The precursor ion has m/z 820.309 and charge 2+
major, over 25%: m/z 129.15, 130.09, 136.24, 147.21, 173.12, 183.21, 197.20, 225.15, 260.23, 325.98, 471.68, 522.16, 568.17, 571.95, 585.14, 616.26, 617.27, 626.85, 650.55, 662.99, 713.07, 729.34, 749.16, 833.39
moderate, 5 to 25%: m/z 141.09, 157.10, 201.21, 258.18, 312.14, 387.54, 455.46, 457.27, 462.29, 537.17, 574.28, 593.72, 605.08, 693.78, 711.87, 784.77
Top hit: VC[Carbamidomethyl]S[Phospho]SDS[Phospho]DLPGSDIK
Match probability: 35%
Not ruled out: VC[Carbamidomethyl]S[Phospho]S[Phospho]DSDLPGSDIK (confidence 35%); VC[Carbamidomethyl]SS[Phospho]DS[Phospho]DLPGSDIK (confidence 20%)
Too few site-determining ions to place the modification firmly.
Taxon: Saccharomyces cerevisiae | Measured neutral mass: 1638.603 Da
Explained peaks under the best match: [(129.15, "y1-H2O"), (147.21, "y1"), (260.23, "y2 or b2"), (457.27, "y9-H3PO4++"), (462.29, "y4"), (616.26, "y6"), (617.27, "y6 isotope"), (729.34, "y7")]

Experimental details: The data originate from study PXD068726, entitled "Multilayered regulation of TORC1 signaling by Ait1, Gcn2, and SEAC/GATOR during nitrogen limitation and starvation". Species: Saccharomyces cerevisiae. Enzyme: trypsin. Instrument used: Orbitrap Fusion Lumos. Fragments were measured at unit resolution, so match them within 0.5 m/z.